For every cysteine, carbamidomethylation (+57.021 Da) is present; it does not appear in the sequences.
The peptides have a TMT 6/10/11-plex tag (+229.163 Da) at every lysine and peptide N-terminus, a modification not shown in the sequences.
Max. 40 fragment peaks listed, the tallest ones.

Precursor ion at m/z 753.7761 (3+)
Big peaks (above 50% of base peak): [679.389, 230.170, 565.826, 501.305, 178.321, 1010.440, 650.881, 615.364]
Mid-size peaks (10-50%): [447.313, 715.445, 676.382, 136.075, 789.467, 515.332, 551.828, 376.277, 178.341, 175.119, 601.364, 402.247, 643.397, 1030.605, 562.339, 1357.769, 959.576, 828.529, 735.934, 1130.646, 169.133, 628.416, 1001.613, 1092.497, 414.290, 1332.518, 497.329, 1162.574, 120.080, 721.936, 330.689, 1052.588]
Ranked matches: {"KEGLDEVAGIINDAK": "99%"}
Molecular formula: C91[13C]12H174N21[15N]3O31; Calculated mass: 2258.3090 Da; Precursor error: -1.1 ppm; Matched intensity: 57%; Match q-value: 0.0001; Protein: Cytoskeleton-associated protein 5 (CKAP5, Q14008); Taxon: Homo sapiens; Residues the ladder does not order: K1-D5
Fragment assignments: y1 at 376.277; y2 at 447.313; y3 at 562.339; y4 at 676.382; y5 at 789.467; y7 at 959.576; y8 at 1030.605; b5 at 1001.613; b5^2+ at 501.305; b6 at 1130.646; b6^2+ at 565.826; b7^2+ at 615.364; b8^2+ at 650.881; b9 at 1357.769; b9^2+ at 679.389; b10^2+ at 735.934; cleaved tag at 230.170

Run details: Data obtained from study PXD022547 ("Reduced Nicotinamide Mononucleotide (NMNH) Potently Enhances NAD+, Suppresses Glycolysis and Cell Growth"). The sample originates from Homo sapiens. The sample: material: cultured cells. Digestion: trypsin. MS/MS on Orbitrap Fusion Lumos, fragmentation by HCD.